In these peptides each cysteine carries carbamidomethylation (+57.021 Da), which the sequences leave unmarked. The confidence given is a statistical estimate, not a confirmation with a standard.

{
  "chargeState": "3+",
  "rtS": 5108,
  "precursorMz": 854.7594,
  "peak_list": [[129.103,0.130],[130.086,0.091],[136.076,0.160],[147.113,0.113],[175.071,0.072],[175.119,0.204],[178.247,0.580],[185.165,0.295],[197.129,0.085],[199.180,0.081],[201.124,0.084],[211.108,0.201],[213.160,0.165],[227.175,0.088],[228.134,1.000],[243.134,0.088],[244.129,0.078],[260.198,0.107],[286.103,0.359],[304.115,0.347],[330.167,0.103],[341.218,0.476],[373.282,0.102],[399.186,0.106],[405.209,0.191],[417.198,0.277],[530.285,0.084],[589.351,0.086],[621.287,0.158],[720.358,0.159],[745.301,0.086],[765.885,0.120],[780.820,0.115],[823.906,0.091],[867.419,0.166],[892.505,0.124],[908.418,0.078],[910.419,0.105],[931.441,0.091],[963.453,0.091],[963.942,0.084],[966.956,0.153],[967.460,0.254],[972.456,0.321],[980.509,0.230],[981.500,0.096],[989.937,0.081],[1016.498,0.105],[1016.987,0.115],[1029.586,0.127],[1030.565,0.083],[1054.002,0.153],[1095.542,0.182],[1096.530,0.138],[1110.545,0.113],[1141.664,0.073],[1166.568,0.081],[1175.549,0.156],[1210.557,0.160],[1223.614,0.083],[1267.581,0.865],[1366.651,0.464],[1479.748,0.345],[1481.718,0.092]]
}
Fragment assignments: -
Peptide candidates: unidentified

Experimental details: Sample organism: Moorella thermoacetica ATCC 39073. Sample details: strain: ATCC 39073. The peptides result from digestion with trypsin. Spectra were recorded on Orbitrap Fusion Lumos using HCD fragmentation.